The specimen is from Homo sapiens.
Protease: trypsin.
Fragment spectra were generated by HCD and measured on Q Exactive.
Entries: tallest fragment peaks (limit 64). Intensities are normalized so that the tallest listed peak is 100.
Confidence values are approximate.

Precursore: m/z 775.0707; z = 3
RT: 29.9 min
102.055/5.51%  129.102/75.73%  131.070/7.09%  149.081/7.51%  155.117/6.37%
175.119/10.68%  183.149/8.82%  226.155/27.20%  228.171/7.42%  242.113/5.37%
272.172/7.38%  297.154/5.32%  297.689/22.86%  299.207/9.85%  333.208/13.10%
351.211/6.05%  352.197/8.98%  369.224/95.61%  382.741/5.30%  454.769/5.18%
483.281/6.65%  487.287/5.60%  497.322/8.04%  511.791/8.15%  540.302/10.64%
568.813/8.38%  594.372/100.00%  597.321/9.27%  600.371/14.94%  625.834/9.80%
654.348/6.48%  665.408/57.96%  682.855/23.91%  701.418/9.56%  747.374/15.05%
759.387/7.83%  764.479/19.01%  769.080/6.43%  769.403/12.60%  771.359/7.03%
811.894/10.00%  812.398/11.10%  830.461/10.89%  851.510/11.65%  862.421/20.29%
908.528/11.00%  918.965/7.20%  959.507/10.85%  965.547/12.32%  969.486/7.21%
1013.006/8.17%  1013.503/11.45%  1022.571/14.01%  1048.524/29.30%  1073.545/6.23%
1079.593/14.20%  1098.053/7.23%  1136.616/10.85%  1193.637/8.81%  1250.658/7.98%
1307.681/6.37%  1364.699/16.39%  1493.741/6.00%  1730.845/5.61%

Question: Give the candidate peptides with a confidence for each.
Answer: KVASTLTEEGGGGGGGGGSVAPKPPR
ID confidence: secure, 99%
Alternatives: none

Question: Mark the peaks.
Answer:
m/z 594.37: y5
m/z 369.22: y3
m/z 665.41: y6
m/z 1048.52: y24(2+)
m/z 226.16: int. PK
m/z 682.86: y17(2+)
m/z 297.69: y5(2+)
m/z 862.42: y20(2+)
m/z 764.48: y7
m/z 1364.70: y17
m/z 747.37: y18(2+)
m/z 600.37: b6
m/z 1079.59: y12
m/z 1022.57: y11
m/z 333.21: y6(2+)
m/z 769.40: precursor-17(3+)
m/z 965.55: y10
m/z 851.51: y8
m/z 1013.50: y23(2+) isotope
m/z 812.40: y19(2+) isotope
m/z 908.53: y9
m/z 830.46: b8
m/z 959.51: b9
m/z 1136.62: y13
m/z 175.12: y1
m/z 540.30: y12(2+)
m/z 811.89: y19(2+)
m/z 299.21: b3
m/z 625.83: y15(2+)
m/z 701.42: b7
m/z 597.32: y14(2+)
m/z 352.20: y3-17
m/z 1193.64: y14
m/z 568.81: y13(2+)
m/z 1013.01: y23(2+)
m/z 511.79: y11(2+)
m/z 497.32: y4
m/z 1250.66: y15
m/z 228.17: b2
m/z 272.17: y2
m/z 1098.05: y25(2+)
m/z 969.49: y22(2+)
m/z 918.97: y21(2+)
m/z 771.36: b19-18(2+)
m/z 483.28: y10(2+)
m/z 654.35: y16(2+)
m/z 1307.68: y16
m/z 1073.55: b11
m/z 351.21: b7(2+)
m/z 1493.74: y18
m/z 487.29: b5
m/z 102.06: immonium E
m/z 382.74: y7(2+)
m/z 454.77: y9(2+)